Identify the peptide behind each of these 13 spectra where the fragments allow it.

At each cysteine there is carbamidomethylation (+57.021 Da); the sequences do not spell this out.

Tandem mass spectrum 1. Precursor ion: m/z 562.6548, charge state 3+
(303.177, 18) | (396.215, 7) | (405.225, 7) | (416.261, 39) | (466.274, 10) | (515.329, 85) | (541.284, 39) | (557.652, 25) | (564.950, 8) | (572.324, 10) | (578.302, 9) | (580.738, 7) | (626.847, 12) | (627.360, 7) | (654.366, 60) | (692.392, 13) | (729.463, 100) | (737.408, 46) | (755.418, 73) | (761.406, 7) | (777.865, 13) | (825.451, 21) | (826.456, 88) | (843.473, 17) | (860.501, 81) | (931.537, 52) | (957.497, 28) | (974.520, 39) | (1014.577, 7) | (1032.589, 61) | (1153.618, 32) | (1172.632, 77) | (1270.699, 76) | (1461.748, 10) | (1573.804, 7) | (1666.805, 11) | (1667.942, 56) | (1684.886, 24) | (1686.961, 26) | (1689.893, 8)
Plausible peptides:
1) RQQQLTAMK(+86.04)VIQR [low]
2) RQQQLTAMK(+86.04)VLQR [low]
Leucine and isoleucine cannot be told apart here.
Observed mass: 1684.943 Da
Interpreted peaks, assuming the first: 303.177 is y2; 416.261 is y3; 466.274 is y7²⁺; 515.329 is y4; 541.284 is b4; 626.847 is b10-H2O²⁺; 654.366 is b5; 692.392 is b11²⁺; 729.463 is y5; 737.408 is b6-H2O; 755.418 is b6; 826.456 is b7; 843.473 is y6-NH3; 860.501 is y6; 931.537 is y7; 957.497 is b8; 1014.577 is y8-H2O; 1032.589 is y8; 1153.618 is b9-H2O; 1270.699 is b10

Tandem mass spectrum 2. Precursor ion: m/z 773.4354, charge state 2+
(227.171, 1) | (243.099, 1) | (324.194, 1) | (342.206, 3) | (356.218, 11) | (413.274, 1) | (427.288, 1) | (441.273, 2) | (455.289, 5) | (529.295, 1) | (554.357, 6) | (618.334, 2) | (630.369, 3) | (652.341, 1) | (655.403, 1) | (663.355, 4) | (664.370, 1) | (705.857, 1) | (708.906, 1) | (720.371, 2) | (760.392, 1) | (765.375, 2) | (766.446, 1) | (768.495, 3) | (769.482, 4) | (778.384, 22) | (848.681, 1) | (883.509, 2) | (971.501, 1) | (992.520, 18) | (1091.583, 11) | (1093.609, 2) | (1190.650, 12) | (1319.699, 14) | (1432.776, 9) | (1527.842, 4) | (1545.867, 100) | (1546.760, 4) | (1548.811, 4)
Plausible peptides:
1) LLEVLISK(+86.04)QDSSK [very low]
2) LLEVLISKQDSSK(+86.04) [very low]
The peaks do not settle the modification site.
Observed mass: 1544.856 Da
Interpreted peaks, assuming the first: 227.171 is b2; 356.218 is b3; 413.274 is int VLIS; 427.288 is a4; 455.289 is b4; 760.392 is y6-H2O; 768.495 is b7; 778.384 is y6; 1091.583 is y9; 1190.650 is y10; 1319.699 is y11; 1432.776 is y12; 1545.867 is precursor

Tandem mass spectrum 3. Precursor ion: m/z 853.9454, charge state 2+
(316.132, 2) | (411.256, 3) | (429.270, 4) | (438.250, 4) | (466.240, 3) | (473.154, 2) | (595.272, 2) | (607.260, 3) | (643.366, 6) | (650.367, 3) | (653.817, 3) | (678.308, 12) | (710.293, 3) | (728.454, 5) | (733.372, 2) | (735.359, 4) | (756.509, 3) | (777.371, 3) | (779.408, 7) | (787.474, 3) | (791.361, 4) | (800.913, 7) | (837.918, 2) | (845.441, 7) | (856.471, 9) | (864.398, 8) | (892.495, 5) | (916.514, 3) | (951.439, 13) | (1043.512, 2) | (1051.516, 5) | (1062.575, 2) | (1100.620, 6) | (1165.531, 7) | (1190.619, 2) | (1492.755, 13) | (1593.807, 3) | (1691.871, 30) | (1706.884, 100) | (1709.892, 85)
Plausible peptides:
1) ITK(+86.04)LDVSSVASDTER [high]
Theoretical neutral mass: 1705.8734 Da | Intensity explained: 47% | From protein: Lipopolysaccharide-responsive and beige-like anchor protein (Lrba, Q9ESE1) | Residues: 1238-1252 | Observed mass: 1705.876 Da
Interpreted peaks: 411.256 is b3-H2O; 429.270 is b3; 607.260 is y5; 678.308 is y6; 777.371 is y7; 845.441 is precursor-NH3²⁺; 864.398 is y8; 951.439 is y9; 1100.620 is b10; 1165.531 is y11; 1492.755 is y13; 1593.807 is y14; 1706.884 is precursor

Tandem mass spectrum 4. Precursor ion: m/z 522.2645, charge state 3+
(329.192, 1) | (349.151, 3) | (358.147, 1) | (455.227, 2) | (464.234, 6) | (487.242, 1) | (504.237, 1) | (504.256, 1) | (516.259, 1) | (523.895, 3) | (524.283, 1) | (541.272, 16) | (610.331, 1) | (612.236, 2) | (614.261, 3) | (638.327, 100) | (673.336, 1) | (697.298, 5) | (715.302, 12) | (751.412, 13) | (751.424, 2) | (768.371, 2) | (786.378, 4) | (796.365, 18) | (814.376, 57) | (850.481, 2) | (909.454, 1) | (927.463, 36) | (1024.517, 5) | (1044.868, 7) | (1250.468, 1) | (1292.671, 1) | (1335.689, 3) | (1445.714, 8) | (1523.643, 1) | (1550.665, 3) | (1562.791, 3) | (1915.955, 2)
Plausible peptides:
1) DHM(+15.99)K(+86.04)TVLPPDGPR [high]
Theoretical neutral mass: 1563.7715 Da | Intensity explained: 86% | Observed mass: 1563.772 Da
Interpreted peaks: 329.192 is y3; 349.151 is b5-H2O²⁺; 455.227 is b7-H2O²⁺; 464.234 is b7²⁺; 516.259 is precursor-H2O³⁺; 541.272 is y5; 614.261 is b4; 638.327 is y6; 697.298 is b5-H2O; 715.302 is b5; 751.412 is y7; 786.378 is a6; 796.365 is b6-H2O; 814.376 is b6; 850.481 is y8; 909.454 is b7-H2O; 927.463 is b7; 1024.517 is b8

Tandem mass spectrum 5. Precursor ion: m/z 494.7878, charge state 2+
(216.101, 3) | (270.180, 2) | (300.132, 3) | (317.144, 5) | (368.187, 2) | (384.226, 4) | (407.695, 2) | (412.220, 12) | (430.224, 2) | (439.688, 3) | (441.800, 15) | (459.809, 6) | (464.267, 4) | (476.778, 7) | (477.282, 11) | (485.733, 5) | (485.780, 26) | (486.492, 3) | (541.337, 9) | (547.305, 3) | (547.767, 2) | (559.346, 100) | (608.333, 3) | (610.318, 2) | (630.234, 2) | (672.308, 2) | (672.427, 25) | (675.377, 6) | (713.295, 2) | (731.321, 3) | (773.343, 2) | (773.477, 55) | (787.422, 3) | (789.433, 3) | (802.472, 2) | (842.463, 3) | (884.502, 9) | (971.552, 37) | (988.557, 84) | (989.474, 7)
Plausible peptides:
1) NTTIPTK(+86.04)K [high]
Theoretical neutral mass: 987.5601 Da | Intensity explained: 51% | From protein: Stress-70 protein, mitochondrial (Hspa9, P38647) | Residues: 461-468 | Observed mass: 987.561 Da
Interpreted peaks: 216.101 is b2; 317.144 is b3; 412.220 is b4-H2O; 430.224 is b4; 485.780 is precursor-H2O²⁺; 541.337 is y4-H2O; 559.346 is y4; 610.318 is b6-H2O; 672.427 is y5; 773.477 is y6; 842.463 is b7

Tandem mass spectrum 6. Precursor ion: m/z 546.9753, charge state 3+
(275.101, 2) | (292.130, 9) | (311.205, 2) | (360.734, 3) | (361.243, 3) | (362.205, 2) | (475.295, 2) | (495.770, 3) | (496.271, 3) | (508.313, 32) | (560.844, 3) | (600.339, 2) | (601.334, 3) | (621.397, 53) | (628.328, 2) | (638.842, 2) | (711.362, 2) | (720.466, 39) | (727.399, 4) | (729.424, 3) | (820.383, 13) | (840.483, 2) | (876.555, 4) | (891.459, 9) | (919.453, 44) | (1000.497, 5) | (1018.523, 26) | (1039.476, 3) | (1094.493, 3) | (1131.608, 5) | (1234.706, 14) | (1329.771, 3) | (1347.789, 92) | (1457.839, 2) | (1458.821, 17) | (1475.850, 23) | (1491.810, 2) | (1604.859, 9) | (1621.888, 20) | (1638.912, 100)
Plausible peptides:
1) YQLDKDGVVLFK(+86.04)K [high]
Theoretical neutral mass: 1637.9029 Da | Intensity explained: 88% | From protein: Protein disulfide-isomerase (P4hb, P09103) | Residues: 198-210 | Observed mass: 1637.904 Da
Interpreted peaks: 275.101 is b2-NH3; 292.130 is b2; 311.205 is y4²⁺; 360.734 is y5²⁺; 361.243 is y2; 362.205 is int FK(+86.04); 475.295 is int LFK(+86.04); 508.313 is y3; 621.397 is y4; 720.466 is y5; 729.424 is y12-H2O²⁺; 820.383 is b7; 876.555 is y7; 891.459 is a8; 919.453 is b8; 1018.523 is b9; 1131.608 is b10; 1234.706 is y10; 1329.771 is y11-H2O; 1347.789 is y11; 1457.839 is y12-H2O; 1458.821 is y12-NH3; 1475.850 is y12; 1638.912 is precursor

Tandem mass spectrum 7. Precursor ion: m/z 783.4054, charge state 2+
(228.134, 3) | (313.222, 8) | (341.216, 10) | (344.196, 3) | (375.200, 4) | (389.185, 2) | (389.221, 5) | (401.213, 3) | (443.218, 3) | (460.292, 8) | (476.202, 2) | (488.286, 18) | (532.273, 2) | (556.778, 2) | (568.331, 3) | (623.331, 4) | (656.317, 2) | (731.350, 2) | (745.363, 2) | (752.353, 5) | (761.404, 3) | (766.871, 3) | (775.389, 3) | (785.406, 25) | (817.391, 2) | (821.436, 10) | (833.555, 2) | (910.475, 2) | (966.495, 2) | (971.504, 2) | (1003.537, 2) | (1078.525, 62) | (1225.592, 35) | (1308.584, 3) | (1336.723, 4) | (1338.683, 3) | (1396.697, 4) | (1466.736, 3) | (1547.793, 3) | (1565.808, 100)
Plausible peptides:
1) VAGIFPCPTFK(+86.04)DK [high]
2) VAGIFPCPTFKDK(+86.04) [very low]
The peaks do not settle the modification site.
Theoretical neutral mass: 1564.7960 Da | Intensity explained: 75% | From protein: Putative lipid scramblase CLPTM1 (Clptm1, Q8VBZ3) | Residues: 448-460 | Observed mass: 1564.796 Da
Interpreted peaks, assuming the first: 228.134 is b3; 313.222 is a4; 341.216 is b4; 389.221 is int AGIF; 460.292 is a5; 488.286 is b5; 623.331 is y4; 745.363 is b7; 817.391 is int PCPTFK(+86.04); 821.436 is y6; 1078.525 is y8; 1225.592 is y9; 1338.683 is y10; 1466.736 is y12; 1565.808 is precursor

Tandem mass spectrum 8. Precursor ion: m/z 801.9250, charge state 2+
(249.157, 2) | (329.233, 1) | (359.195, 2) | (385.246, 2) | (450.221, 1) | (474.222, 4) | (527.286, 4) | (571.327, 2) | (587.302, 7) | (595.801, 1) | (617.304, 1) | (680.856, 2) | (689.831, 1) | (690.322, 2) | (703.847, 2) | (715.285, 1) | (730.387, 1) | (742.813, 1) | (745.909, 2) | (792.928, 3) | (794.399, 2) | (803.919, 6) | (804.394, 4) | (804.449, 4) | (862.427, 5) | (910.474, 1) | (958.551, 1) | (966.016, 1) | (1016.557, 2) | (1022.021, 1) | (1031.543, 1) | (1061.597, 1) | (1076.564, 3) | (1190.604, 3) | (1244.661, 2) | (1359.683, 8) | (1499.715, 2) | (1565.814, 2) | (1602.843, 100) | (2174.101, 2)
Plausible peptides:
1) LEGINK(+86.04)QFLDDPK [high]
Theoretical neutral mass: 1601.8301 Da | Intensity explained: 74% | Observed mass: 1601.835 Da
Interpreted peaks: 359.195 is y3; 474.222 is y4; 527.286 is b5; 587.302 is y5; 595.801 is y9²⁺; 680.856 is y11²⁺; 792.928 is precursor-H2O²⁺; 862.427 is y7; 1016.557 is b8; 1076.564 is y8; 1190.604 is y9; 1244.661 is b10; 1359.683 is b11; 1602.843 is precursor

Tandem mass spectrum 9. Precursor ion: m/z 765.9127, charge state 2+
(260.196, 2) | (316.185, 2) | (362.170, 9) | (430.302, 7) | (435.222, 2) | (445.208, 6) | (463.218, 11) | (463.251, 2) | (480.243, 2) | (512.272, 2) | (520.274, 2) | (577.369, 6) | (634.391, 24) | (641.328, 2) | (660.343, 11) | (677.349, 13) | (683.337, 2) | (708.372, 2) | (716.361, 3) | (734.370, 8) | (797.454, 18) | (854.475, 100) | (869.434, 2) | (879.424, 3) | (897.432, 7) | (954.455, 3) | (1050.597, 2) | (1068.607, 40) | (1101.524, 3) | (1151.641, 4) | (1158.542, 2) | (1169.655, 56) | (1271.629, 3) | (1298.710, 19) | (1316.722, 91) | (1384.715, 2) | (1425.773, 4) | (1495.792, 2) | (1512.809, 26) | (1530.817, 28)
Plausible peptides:
1) DVFTK(+86.04)GYGFGLIK [high]
Theoretical neutral mass: 1529.8130 Da | Intensity explained: 90% | From protein: Non-selective voltage-gated ion channel VDAC1 (Vdac1, Q60932) | Residues: 29-41 | Observed mass: 1529.811 Da
Interpreted peaks: 260.196 is y2; 316.185 is int TK(+86.04); 362.170 is b3; 430.302 is y4; 435.222 is a4; 445.208 is b4-H2O; 463.218 is b4; 463.251 is int FTK(+86.04); 520.274 is int FTK(+86.04)G; 577.369 is y5; 634.391 is y6; 677.349 is b5; 716.361 is b6-H2O; 734.370 is b6; 797.454 is y7; 854.475 is y8; 869.434 is a7; 879.424 is b7-H2O; 897.432 is b7; 954.455 is b8; 1068.607 is y9; 1101.524 is b9; 1151.641 is y10-H2O; 1158.542 is b10; 1169.655 is y10; 1271.629 is b11; 1298.710 is y11-H2O; 1316.722 is y11; 1384.715 is b12; 1530.817 is precursor

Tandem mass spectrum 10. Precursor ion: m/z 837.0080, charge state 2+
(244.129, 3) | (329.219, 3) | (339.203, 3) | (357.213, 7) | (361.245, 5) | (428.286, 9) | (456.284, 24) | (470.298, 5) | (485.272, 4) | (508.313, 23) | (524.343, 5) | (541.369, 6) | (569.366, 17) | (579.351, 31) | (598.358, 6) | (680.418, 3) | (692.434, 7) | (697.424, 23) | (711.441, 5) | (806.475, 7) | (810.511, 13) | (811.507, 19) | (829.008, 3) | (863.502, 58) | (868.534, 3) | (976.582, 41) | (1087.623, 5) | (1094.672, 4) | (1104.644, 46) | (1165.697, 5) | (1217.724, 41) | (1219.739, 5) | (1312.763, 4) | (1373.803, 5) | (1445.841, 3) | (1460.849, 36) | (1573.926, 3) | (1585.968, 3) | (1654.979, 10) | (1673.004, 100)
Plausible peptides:
1) VISGVLQLGNIAFK(+86.04)K [high]
Theoretical neutral mass: 1671.9923 Da | Intensity explained: 87% | From protein: Myosin-9 (Myh9, Q8VDD5) | Residues: 342-356 | Observed mass: 1672.001 Da
Interpreted peaks: 244.129 is int SGV; 329.219 is a4; 339.203 is b4-H2O; 357.213 is b4; 361.245 is y2; 428.286 is a5; 456.284 is b5; 508.313 is y3; 541.369 is a6; 569.366 is b6; 579.351 is y4; 692.434 is y5; 697.424 is b7; 806.475 is y6; 810.511 is b8; 863.502 is y7; 976.582 is y8; 1087.623 is y9-NH3; 1104.644 is y9; 1165.697 is b12; 1217.724 is y10; 1312.763 is b13; 1373.803 is y12; 1460.849 is y13; 1573.926 is y14; 1673.004 is precursor

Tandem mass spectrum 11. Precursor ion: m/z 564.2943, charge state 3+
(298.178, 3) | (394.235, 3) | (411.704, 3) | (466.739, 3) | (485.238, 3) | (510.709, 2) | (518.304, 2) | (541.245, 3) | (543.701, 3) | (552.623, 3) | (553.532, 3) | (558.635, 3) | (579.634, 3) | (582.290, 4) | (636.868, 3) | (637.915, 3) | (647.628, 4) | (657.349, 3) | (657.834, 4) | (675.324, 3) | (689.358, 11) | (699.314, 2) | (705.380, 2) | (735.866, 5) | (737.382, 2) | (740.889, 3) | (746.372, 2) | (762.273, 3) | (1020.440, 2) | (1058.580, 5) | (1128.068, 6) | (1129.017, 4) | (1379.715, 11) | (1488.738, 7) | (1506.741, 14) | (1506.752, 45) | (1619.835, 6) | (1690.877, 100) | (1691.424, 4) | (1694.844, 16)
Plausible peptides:
1) AIEK(+86.04)ETDLDSLKDK [low]
Observed mass: 1689.861 Da
Interpreted peaks: 485.238 is b8-NH3²⁺; 582.290 is y10²⁺; 657.349 is b5; 689.358 is y11²⁺; 705.380 is y6; 1488.738 is y12-H2O; 1506.752 is y12; 1619.835 is y13; 1690.877 is precursor

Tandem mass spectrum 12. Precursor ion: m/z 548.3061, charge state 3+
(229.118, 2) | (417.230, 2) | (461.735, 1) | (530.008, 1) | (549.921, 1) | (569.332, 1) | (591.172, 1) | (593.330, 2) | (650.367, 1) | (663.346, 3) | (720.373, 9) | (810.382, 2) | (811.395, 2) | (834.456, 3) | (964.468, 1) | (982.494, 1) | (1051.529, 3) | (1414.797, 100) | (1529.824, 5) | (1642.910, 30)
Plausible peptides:
1) LDPGKPESILK(+86.04)MTK [very low]
2) LDPGKPESILKMTK(+86.04) [very low]
The peaks do not settle the modification site.
Observed mass: 1641.896 Da
Interpreted peaks, assuming the first: 229.118 is b2; 593.330 is y4; 650.367 is y11-H2O²⁺; 1414.797 is y12; 1529.824 is y13; 1642.910 is precursor

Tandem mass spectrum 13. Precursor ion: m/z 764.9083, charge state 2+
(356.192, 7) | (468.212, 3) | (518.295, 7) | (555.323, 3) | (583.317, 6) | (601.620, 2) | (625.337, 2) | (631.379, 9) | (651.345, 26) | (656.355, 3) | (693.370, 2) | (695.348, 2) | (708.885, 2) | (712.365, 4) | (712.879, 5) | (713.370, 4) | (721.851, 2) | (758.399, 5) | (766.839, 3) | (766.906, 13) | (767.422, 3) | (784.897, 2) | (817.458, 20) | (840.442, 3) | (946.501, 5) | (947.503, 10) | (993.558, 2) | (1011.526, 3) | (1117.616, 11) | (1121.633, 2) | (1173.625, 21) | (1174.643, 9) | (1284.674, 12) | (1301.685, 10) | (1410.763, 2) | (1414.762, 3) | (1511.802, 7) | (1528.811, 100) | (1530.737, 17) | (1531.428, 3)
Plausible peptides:
1) NIQGGLEWLK(+86.04)ER [high]
Theoretical neutral mass: 1527.8045 Da | Intensity explained: 67% | From protein: Chloride channel protein ClC-Kb (Clcnkb, Q9WUB6) | Residues: 31-42 | Observed mass: 1527.802 Da
Interpreted peaks: 356.192 is b3; 518.295 is y3; 555.323 is a6; 583.317 is b6; 631.379 is y4; 651.345 is y10²⁺; 712.365 is b7; 817.458 is y5; 946.501 is y6; 1011.526 is b9; 1173.625 is y9; 1284.674 is y10-NH3; 1301.685 is y10; 1414.762 is y11; 1528.811 is precursor

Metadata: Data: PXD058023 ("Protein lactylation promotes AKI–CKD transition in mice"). Species: Mus musculus. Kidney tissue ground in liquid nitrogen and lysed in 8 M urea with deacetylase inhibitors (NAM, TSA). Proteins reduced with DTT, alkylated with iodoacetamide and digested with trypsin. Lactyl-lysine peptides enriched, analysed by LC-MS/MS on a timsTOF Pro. enzyme=trypsin. The measurements were made on timsTOF Pro. Peaks come from MaxQuant's processed lists, in which most multiply charged fragments are given as 1+.